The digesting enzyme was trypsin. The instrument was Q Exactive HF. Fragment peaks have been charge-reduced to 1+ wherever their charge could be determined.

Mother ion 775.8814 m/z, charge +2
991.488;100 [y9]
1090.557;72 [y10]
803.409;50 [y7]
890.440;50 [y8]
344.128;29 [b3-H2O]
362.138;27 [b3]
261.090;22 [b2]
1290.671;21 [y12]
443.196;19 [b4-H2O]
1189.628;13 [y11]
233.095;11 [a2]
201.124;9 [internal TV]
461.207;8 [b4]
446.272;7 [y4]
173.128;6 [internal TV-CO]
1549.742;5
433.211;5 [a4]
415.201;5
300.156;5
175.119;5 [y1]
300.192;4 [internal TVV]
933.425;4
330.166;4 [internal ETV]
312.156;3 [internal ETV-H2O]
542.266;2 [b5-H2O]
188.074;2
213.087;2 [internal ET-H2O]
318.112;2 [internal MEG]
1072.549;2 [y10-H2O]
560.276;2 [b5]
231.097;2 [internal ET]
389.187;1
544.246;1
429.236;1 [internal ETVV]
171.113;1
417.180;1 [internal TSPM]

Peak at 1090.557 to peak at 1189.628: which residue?
The spacing of 99.071 matches valine (V), whose residue mass is 99.068.

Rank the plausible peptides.
  METVVTSPMEGTIR (0.99)